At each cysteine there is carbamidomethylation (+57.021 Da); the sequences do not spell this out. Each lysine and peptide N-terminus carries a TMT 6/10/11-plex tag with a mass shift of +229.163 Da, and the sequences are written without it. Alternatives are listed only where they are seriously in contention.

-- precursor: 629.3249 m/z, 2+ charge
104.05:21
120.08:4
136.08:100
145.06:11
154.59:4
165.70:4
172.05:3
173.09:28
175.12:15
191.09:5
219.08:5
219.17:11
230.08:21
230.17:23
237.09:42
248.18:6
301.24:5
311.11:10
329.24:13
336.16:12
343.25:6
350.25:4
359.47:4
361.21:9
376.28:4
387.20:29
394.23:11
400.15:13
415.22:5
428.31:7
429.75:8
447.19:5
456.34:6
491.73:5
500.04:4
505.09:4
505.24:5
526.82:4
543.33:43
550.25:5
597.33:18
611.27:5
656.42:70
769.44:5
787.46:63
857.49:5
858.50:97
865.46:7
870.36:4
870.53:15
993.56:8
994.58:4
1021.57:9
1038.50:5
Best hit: VVDLMAYM(+15.99)A (99%)
Formula: C53[13C]4H93N10[15N]O16S2 | Precursor mass error: +0.4 ppm | Termini: one end was not made by the enzyme | Stretches of unproven order: M8-A9
Explained peaks:
- M immonium, 104.05
- Y immonium, 136.08
- y2-CH4SO, 173.09
- y2-H2O, 219.08
- whole tag, 230.17
- y2, 237.09
- a1, 301.24
- int. YM(+15.99), 311.11
- b1, 329.24
- y3-CH4SO, 336.16
- y3, 400.15
- b2, 428.31
- b3, 543.33
- precursor-CH4SO²⁺, 597.33
- b4, 656.42
- b5, 787.46
- b6, 858.50
- a7, 993.56
- b7, 1021.57

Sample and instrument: organism=Mus musculus. Recorded for this sample: material: brain; tmt mix: wobbler and wild type; fraction: 5. The proteins were cleaved with trypsin. Instrument = Q Exactive.